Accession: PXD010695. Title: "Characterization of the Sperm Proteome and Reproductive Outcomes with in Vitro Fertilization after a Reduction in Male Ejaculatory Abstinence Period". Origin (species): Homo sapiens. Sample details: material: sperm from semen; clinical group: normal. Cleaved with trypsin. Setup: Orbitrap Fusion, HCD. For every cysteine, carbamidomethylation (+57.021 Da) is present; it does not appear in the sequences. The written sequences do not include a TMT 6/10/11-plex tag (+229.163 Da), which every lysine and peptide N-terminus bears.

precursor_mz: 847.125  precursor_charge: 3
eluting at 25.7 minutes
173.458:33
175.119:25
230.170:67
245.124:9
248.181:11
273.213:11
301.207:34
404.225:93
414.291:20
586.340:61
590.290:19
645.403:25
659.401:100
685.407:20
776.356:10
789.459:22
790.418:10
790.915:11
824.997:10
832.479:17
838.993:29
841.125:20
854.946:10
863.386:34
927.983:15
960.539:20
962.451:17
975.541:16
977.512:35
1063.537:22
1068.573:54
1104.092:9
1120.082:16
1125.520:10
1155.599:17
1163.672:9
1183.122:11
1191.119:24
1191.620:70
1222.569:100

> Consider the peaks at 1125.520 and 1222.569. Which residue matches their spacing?
For a gap of 97.049, the match is proline (P), with residue mass 97.053.

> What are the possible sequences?
AIGDVFQKPYVSGEADAASR
Reliability: 0.99

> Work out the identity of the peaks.
* 175.119 = y1
* 404.225 = y4
* 590.290 = y6
* 776.356 = y8
* 863.386 = y9
* 962.451 = y10
* 1125.520 = y11
* 1222.569 = y12
* 790.418 = y13^2
* 927.983 = y15^2
* 977.512 = y16^2
* 1063.537 = y18^2
* 1120.082 = y19^2
* 301.207 = b1
* 414.291 = b2
* 586.340 = b4
* 685.407 = b5
* 832.479 = b6
* 960.539 = b7
* 659.401 = b8^2
* 789.459 = b10^2
* 838.993 = b11^2
* 975.541 = b14^2
* 1068.573 = b16^2
* 1104.092 = b17^2
* 1183.122 = b19^2
* 245.124 = y2-17
* 273.213 = a1
* 841.125 = precursor-18^3
* 230.170 = whole tag
* 790.915 = y13^2 13C

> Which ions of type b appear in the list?
b1, b2, b4, b5, b6, b7, b8, b10, b11, b14, b16, b17 and b19.

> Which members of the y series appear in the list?
y1, y4, y6, y8, y9, y10, y11, y12, y13, y15, y16, y18 and y19.